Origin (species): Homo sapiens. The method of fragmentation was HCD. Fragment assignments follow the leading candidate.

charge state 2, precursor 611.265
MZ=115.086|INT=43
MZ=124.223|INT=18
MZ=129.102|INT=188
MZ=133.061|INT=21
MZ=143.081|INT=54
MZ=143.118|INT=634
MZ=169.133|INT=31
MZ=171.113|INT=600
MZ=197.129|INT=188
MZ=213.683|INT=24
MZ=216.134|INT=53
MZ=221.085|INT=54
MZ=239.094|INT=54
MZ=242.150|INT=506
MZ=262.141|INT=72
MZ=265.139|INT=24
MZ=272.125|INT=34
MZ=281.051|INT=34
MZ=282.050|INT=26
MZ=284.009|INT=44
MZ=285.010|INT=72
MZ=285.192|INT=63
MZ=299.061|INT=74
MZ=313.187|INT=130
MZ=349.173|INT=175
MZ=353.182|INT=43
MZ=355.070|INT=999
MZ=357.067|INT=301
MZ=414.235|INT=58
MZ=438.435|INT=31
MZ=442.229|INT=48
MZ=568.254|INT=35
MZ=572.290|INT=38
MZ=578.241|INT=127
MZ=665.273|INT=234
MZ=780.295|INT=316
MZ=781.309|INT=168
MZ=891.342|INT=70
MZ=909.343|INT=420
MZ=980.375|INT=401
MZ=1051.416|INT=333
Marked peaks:
| m/z | ion |
|---|---|
| 115.09 | int(AA-CO) |
| 143.08 | int(AA) |
| 143.12 | a2+ |
| 171.11 | b2+ |
| 216.13 | int(SK) |
| 242.15 | b3+ |
| 262.14 | y2+ |
| 272.13 | int(AAE) |
| 285.19 | a4+ |
| 313.19 | b4+ |
| 349.17 | y3+ |
| 414.24 | a5+ |
| 442.23 | b5+ |
| 578.24 | y6+ |
| 665.27 | y7+ |
| 780.30 | y8+ |
| 909.34 | y9+ |
| 980.38 | y10+ |
| 1051.42 | y11+ |
Likeliest peptide: GLAAEDSGGDSKD
How sure: 0.99
Modified residues: none
Elemental formula: C47H76N14O24
Calculated monoisotopic mass: 1220.5157 Da
Intensity explained: 63%
Observed mass: 1220.515 Da
Residues whose order the peaks leave open: G1-L2, G8-D10, K12-D13